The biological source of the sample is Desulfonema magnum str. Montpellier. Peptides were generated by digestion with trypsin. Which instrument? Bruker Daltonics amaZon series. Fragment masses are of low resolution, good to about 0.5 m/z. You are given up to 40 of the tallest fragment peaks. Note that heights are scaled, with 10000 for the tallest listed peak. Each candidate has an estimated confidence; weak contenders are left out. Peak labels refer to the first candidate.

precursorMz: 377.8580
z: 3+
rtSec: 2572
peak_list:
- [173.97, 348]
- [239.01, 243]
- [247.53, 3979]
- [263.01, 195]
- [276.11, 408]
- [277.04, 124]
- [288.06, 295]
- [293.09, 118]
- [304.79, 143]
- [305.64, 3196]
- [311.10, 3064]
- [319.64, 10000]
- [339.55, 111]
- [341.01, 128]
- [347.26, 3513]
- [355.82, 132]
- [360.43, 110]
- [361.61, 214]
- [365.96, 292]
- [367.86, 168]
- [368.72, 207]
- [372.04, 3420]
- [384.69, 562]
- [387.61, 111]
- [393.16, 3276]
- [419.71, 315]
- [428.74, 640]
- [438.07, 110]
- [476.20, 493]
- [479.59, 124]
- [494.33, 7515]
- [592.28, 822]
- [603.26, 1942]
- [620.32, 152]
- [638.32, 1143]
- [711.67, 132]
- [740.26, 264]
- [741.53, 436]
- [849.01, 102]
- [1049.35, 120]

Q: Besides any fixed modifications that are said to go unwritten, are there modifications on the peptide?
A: No reportable modification.

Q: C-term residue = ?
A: R, that is, arginine.

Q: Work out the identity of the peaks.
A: [(276.11, "y2"), (347.26, "y3"), (494.33, "y4"), (247.53, "y4^2"), (638.32, "b6"), (319.64, "b6^2"), (393.16, "b7^2"), (428.74, "b8^2"), (476.20, "y4-H2O"), (419.71, "b8-H2O^2"), (372.04, "parent-H2O^3")]

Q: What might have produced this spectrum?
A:
* DGHQSLFATR	0.99

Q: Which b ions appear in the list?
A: b6, b7 and b8.

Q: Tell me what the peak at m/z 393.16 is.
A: Peak at m/z 393.16, assigned b7^2: the first 7 residues (DGHQSLF), charge 2+.

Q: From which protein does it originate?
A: Pyruvate carboxylase subunit B, PycB-like (dnm_059070, A0A975GQF6), residues 34 to 43.

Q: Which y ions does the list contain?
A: y2, y3 and y4.